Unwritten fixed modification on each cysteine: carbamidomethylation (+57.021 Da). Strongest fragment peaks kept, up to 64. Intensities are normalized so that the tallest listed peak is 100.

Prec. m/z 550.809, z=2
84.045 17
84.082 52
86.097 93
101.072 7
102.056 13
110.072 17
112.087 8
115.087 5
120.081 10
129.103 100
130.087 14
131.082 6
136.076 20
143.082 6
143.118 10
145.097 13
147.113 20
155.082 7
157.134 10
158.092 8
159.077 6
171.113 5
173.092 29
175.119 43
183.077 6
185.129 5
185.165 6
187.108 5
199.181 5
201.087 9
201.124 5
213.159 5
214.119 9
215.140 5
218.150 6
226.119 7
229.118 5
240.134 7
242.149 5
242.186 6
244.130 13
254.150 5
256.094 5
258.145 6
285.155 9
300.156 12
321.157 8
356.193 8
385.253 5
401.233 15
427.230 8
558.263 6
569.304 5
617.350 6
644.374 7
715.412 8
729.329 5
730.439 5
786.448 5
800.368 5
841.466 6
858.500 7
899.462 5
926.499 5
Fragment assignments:
147.113,y_1 +K
218.150,y_2 +A
644.374,y_8
715.412,y_9 +A
786.448,y_10 +A
173.092,b_2 +TA
244.130,b_3 +A
129.103,y_1-H2O
130.087,y_1-NH3
201.124,y_2-NH3
155.082,b_2-H2O
226.119,b_3-H2O
145.097,a_2
84.082,imm(K-NH3)
Matches:
- TAAAAAAAAAAAAK: firm, 99%
Modifications: none
Bond coverage: 7 of 13
Precursor neutral mass: 1099.603 Da

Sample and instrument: Taxon: Homo sapiens. Method used for fragmentation: HCD.